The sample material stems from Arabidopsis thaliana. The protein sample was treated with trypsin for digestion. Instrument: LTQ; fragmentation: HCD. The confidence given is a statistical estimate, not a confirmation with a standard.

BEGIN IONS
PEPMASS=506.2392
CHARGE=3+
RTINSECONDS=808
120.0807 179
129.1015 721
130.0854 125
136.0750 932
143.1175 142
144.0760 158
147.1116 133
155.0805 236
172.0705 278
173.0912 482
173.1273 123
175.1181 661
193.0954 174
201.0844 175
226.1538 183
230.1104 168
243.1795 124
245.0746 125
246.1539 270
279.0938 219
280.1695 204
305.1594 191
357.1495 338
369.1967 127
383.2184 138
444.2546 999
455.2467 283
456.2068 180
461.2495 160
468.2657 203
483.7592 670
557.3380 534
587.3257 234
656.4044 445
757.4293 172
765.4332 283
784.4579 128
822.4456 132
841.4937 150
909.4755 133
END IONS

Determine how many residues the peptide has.
13 residues in total.

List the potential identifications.
1. AEYDESGPSIVH[Carbamidomethyl]R 90%

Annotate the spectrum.
| m/z | ion |
|---|---|
| 136.0750 | imm. Y |
| 173.0912 | a2 |
| 175.1181 | y1 |
| 201.0844 | b2 |
| 369.1967 | y2 |
| 383.2184 | y6++ |
| 455.2467 | y8++ |
| 468.2657 | y3 |
| 765.4332 | y6 |
| 822.4456 | y7 |
| 909.4755 | y8 |

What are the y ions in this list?
y1, y2, y3, y6, y7 and y8.